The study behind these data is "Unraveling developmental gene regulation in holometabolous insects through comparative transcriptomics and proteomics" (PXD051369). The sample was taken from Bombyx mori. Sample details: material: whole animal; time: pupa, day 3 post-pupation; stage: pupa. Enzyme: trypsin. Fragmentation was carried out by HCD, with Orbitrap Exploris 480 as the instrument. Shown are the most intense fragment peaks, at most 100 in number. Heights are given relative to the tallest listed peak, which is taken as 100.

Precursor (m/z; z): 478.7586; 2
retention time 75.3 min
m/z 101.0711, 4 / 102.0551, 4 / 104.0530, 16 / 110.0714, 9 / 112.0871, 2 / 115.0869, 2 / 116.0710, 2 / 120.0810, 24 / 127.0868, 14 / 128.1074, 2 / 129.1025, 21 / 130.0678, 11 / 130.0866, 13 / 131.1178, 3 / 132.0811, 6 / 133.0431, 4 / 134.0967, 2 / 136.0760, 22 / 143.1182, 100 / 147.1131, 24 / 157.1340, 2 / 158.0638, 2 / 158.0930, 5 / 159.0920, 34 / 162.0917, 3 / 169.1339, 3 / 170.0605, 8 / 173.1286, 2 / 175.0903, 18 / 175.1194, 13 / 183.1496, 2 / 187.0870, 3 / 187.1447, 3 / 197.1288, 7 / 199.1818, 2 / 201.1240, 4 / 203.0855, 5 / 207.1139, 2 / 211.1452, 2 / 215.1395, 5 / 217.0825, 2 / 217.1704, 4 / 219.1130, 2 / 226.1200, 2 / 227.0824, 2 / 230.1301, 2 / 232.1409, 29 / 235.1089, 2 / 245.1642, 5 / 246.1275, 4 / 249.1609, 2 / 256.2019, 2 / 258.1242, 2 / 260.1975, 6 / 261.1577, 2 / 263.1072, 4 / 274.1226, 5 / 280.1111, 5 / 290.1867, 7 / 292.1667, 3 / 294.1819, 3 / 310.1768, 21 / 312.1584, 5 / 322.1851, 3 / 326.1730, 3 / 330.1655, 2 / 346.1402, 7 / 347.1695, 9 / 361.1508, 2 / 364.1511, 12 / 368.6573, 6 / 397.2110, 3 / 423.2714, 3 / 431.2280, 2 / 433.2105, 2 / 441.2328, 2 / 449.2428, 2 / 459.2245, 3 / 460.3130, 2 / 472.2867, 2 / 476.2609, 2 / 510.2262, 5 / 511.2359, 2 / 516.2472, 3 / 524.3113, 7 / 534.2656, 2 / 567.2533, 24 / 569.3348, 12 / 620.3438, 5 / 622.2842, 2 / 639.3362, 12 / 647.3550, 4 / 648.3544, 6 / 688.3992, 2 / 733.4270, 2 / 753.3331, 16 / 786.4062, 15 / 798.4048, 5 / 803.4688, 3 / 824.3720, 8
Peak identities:
- y1, 147.1131
- y2, 310.1768
- y4, 524.3113
- y5, 639.3362
- y6, 786.4062
- b3, 433.2105
- y1-H2O, 129.1025
- y1-NH3, 130.0866
- y2-H2O, 292.1667
- b4-H2O, 516.2472
- a1, 143.1182
- a2, 290.1867
- int(DTI-H2O), 312.1584
- int(DTI), 330.1655
- int(FDT-H2O), 346.1402
- int(FDT), 364.1511
- Imm-F, 120.0810
- Imm-Y, 136.0760
Interpretation: [+57.0215]-IFDTIYK, strong, 90%
Formula: C46H69N9O13; Theoretical neutral mass: 955.5015 Da; Error: +1.2 ppm; Intensity explained: 41%; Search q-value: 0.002